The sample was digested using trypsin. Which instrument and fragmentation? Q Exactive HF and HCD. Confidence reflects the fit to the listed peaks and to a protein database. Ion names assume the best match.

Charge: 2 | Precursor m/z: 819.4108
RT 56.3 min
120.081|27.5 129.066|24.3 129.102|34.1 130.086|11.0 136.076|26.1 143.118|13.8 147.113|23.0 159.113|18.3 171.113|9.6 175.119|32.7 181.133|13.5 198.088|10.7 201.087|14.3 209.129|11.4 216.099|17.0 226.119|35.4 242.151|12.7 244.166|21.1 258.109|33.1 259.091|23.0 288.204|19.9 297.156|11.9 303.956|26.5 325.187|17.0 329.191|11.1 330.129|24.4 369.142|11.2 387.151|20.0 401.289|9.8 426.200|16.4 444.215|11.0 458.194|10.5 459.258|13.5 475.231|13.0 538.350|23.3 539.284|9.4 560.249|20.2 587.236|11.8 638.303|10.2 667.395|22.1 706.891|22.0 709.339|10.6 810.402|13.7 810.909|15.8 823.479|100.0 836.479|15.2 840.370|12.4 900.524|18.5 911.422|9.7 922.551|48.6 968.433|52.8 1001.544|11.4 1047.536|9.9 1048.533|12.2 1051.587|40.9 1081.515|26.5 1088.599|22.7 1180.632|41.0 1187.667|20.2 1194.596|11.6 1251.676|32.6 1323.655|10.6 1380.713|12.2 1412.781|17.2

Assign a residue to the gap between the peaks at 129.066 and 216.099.
The difference is 87.033, which corresponds to serine (S), residue mass 87.032.

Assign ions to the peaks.
968.43 -> y9; 129.10 -> y1-H2O; 1081.52 -> y10; 136.08 -> imm. Y; 129.07 -> b2; 147.11 -> y1; 244.17 -> y2; 216.10 -> b3; 426.20 -> b5-H2O; 810.91 -> precursor-H2O^2+i; 810.40 -> precursor-H2O^2; 475.23 -> y4; 242.15 -> internal-LGA; 840.37 -> y7; 297.16 -> b4-H2O; 1194.60 -> y11; 444.22 -> b5; 130.09 -> y1-NH3; 198.09 -> b3-H2O; 709.34 -> y6; 1323.66 -> y12; 638.30 -> y5; 911.42 -> y8; 539.28 -> b6-H2O

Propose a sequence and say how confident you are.
AGSVELLGAMAYC[+57.0215]APK
Confidence: very high, 99%
Competing matches: -

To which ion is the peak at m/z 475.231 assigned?
m/z 475.231 is assigned as y4, that is, the last 4 residues (CAPK), charge 1+.

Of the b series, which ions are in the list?
b2, b3 and b5.

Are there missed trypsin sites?
Missed sites: 0.